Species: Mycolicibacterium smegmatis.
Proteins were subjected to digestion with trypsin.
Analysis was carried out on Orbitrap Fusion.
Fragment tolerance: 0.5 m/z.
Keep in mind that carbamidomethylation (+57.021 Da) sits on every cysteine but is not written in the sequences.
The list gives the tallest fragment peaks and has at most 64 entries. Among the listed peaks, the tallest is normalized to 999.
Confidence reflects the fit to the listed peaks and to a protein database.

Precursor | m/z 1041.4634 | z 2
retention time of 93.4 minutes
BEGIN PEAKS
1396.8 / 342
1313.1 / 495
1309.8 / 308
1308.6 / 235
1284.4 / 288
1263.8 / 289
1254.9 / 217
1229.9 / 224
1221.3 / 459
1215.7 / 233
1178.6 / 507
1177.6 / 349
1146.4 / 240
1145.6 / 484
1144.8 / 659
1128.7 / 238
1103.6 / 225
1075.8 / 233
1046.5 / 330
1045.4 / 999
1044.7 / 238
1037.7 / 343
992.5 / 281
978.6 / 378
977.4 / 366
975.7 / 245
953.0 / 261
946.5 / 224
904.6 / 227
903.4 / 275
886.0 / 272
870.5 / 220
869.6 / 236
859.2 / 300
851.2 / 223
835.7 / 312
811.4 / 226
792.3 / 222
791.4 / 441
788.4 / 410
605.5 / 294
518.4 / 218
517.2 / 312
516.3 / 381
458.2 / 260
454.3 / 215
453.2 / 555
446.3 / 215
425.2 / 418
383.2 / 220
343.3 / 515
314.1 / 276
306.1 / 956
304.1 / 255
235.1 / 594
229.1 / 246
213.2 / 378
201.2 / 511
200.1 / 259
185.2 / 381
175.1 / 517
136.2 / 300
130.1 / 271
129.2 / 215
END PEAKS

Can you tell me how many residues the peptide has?
The peptide has 19 residues.

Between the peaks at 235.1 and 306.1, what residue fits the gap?
The difference is 71.0, which corresponds to alanine (A), residue mass 71.0.

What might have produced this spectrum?
1) SM[Oxidation]AFYASMSIADGEFDPVK (0.99)

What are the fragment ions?
ion	m/z
y3	343.3
y4	458.2
y5	605.5
y7	791.4
y9	977.4
y11	1177.6
y12	1308.6
b2	235.1
b3	306.1
b4	453.2
b9	992.5
y1-NH3	130.1
y2-NH3	229.1
a4	425.2
imm. Y	136.2
b4 M+1	454.3
y7 M+1	792.3

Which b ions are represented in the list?
b2, b3, b4 and b9.